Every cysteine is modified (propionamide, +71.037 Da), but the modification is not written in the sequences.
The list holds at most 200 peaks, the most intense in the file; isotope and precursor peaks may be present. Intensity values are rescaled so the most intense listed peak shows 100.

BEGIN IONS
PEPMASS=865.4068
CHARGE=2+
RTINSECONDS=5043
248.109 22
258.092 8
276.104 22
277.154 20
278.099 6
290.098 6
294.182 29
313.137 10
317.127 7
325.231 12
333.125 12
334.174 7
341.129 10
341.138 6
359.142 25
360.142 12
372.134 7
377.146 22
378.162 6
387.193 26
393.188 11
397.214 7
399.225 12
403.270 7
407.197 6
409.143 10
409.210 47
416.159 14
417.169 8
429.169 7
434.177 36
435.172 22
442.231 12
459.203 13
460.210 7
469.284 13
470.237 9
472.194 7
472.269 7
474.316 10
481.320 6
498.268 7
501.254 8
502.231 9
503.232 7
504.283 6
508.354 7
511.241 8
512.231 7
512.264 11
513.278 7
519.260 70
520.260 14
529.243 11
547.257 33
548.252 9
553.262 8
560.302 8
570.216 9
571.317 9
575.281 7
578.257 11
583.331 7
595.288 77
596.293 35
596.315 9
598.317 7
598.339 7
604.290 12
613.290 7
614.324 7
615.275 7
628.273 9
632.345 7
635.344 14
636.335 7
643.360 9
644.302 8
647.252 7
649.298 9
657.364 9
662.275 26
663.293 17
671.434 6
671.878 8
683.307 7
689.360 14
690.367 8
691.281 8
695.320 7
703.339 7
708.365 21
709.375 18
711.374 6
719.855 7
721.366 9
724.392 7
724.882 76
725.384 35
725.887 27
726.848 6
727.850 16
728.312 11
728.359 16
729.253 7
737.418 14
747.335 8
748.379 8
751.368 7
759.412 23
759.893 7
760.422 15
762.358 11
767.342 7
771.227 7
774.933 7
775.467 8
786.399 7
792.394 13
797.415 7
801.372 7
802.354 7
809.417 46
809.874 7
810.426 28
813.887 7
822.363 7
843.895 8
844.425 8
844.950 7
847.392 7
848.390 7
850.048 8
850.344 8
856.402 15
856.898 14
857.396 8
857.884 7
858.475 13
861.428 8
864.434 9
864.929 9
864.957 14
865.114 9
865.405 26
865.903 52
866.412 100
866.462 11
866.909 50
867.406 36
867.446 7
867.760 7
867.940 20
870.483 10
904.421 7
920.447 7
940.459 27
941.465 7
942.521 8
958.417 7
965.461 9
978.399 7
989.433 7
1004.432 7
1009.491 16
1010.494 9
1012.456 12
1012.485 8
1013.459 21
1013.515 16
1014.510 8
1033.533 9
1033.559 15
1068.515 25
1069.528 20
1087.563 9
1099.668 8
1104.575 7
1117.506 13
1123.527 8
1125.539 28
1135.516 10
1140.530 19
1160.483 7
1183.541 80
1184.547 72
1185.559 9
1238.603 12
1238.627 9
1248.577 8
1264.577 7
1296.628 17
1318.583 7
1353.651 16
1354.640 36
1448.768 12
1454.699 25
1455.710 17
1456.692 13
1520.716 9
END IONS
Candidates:
- CTTGIDGAMTIWDFK (confidence 99%)
Monoisotopic mass: 1728.7851 Da; Share of listed intensity explained: 43%; Source protein: Actin-related protein 2/3 complex subunit 1A (ARPC1A, Q92747); Protein positions: 344-358; Species: Homo sapiens; Specificity: one end was not made by the enzyme
Matched peaks: 294.18: y(2)+ +FK, 409.21: y(3)+ +D, 595.29: y(4)+ +W, 708.37: y(5)+ +I, 809.42: y(6)+ +T, 940.46: y(7)+ +M, 1068.52: y(9)+ +GA, 1183.54: y(10)+ +D, 1296.63: y(11)+ +I, 1353.65: y(12)+ +G, 1454.70: y(13)+ +T, 727.85: y(13)++, 276.10: b(2)+ +CT, 377.15: b(3)+ +T, 434.18: b(4)+ +G, 547.26: b(5)+ +I, 662.28: b(6)+ +D, 1135.52: b(11)+, 277.15: y(2)-NH3+, 578.26: y(4)-NH3+, 792.39: y(6)-NH3+, 258.09: b(2)-H2O+, 359.14: b(3)-H2O+, 416.16: b(4)-H2O+, 529.24: b(5)-H2O+, 1004.43: b(10)-H2O+, 1117.51: b(11)-H2O+, 248.11: a(2)+, 519.26: a(5)+, 856.40: p-H2O++, 865.41: p++, 520.26: a(5)+ isotope, 596.29: y(4)+ isotope, 810.43: y(6)+ isotope, 856.90: p-H2O++ isotope, 857.40: p-H2O++ 2nd isotope, 865.90: p++ isotope, 866.41: p++ 2nd isotope, 866.91: p++ 3rd isotope, 941.47: y(7)+ isotope, 1184.55: y(10)+ isotope, 1185.56: y(10)+ 2nd isotope, 1455.71: y(13)+ isotope

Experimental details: Taxon: Homo sapiens. Sample details: material: cerebral cortex; clinical group: chronic traumatic encephalopathy; extract: sarkosyl-insoluble fraction. The protease here was trypsin. The instrument was timsTOF Pro.